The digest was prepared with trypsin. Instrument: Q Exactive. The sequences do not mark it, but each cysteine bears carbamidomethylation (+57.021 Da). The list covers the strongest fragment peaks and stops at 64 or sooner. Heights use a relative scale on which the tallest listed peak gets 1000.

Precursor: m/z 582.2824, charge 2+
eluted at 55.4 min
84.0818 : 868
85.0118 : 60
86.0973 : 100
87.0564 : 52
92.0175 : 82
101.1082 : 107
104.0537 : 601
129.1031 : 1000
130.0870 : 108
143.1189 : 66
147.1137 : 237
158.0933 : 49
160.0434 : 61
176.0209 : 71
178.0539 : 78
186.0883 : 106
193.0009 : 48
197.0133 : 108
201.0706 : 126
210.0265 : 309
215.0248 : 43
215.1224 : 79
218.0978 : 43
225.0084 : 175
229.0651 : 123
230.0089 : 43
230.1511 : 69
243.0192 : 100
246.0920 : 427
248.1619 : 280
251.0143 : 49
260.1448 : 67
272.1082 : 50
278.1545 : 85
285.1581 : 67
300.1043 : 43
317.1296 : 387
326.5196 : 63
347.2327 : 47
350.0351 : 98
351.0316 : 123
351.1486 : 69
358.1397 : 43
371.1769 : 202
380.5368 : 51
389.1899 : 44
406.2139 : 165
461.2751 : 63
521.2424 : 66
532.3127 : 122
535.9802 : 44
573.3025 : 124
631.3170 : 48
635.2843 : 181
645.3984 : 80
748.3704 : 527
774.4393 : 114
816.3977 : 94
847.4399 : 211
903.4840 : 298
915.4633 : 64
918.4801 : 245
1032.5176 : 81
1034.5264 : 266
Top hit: MNAVLNDGAMK (99%)
PTMs: none
Precursor mass error: +2.4 ppm
Order not fixed by the main ion series: G8-A9
Peaks accounted for:
y1 147.1137
y2 278.1545
y4 406.2139
y5 521.2424
y6 635.2843
y7 748.3704
y8 847.4399
y9 918.4801
y10 1032.5176
b2 246.0920
b3 317.1296
y1-H2O 129.1031
y1-NH3 130.0870
y4-NH3 389.1899
b2-NH3 229.0651
b3-NH3 300.1043
a2 218.0978
NAV internal 285.1581
NDGA internal 358.1397
immonium K-NH3 84.0818
immonium L/I 86.0973
immonium N 87.0564
immonium K 101.1082
immonium M 104.0537
Likely co-fragmented peptide: KMEEIANVTK [z=2] - y2 248.1619, b2 260.1448, y3 347.2327, y4 461.2751, y5 532.3127, b5 631.3170, y6 645.3984, y7 774.4393, b7 816.3977, y8 903.4840, b8 915.4633, y9 1034.5264